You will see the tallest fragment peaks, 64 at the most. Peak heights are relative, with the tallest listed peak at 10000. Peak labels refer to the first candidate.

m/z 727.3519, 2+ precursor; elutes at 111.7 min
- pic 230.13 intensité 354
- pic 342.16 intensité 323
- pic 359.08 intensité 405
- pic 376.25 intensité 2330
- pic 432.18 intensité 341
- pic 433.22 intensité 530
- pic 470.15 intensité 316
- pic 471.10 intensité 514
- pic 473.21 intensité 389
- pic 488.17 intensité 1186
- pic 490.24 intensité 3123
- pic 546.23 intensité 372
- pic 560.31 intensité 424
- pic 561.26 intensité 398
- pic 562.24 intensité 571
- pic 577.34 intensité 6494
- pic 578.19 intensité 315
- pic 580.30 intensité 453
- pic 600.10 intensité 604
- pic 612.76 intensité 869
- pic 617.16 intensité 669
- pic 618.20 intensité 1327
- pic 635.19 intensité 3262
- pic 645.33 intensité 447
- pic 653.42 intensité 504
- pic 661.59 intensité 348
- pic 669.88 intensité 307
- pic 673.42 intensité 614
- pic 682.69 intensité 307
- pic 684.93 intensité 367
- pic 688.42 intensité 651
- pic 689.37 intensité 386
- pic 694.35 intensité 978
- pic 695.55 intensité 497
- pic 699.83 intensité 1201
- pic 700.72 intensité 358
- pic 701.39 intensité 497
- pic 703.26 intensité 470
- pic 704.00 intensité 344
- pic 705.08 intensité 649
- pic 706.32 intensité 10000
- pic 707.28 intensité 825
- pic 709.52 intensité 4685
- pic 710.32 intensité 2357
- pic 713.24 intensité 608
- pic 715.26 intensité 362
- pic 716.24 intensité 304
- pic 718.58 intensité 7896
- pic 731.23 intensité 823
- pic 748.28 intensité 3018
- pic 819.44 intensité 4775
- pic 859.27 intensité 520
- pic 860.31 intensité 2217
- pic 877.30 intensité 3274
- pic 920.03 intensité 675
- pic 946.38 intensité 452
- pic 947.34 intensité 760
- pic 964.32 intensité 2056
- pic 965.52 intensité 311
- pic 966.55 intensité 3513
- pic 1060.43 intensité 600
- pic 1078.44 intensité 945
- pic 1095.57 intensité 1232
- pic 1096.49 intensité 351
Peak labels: b2 at 230.13 | b3-NH3 at 342.16 | b3 at 359.08 | y1 at 376.25 | b4-H2O at 470.15 | b4-NH3 at 471.10 | y2-NH3 at 473.21 | b4 at 488.17 | y2 at 490.24 | y3-NH3 at 560.31 | y3 at 577.34 | y3 13C at 578.19 | y8++ at 612.76 | b5-H2O at 617.16 | b5-NH3 at 618.20 | b5 at 635.19 | y9++ at 669.88 | y4-H2O at 688.42 | y4 at 706.32 | y4 13C at 707.28 | precursor-H2O++ at 718.58 | b6-NH3 at 731.23 | b6 at 748.28 | y5 at 819.44 | b7-H2O at 859.27 | b7-NH3 at 860.31 | b7 at 877.30 | b8-H2O at 946.38 | b8-NH3 at 947.34 | b8 at 964.32 | y6 at 966.55 | b9-H2O at 1060.43 | b9 at 1078.44 | y7 at 1095.57 | y7 13C at 1096.49
First choice: DNEEFIESNK(tmt) - secure, 99%
Modifications: a TMT 6/10/11-plex tag on K10
Formula: C59[13C]4H97N14[15N]O24
Monoisotopic mass: 1452.6935 Da
Precursor mass error: -3.0 ppm
Share of listed intensity explained: 76%
Cleavages seen: 9 of 9
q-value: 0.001
Precursor neutral mass: 1452.689 Da

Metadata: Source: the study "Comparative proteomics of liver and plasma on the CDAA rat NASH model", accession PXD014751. The sample under study is from Rattus norvegicus. Sample conditions: strain: Han Wistar (RjHan:WI); time: 12 weeks on diet; diet: CDAA and CSAA animals mixed in one TMT plex. For digestion, trypsin was used. Acquired on Orbitrap Fusion Lumos with CID. The fragment scans are low resolution (about ±0.5 m/z).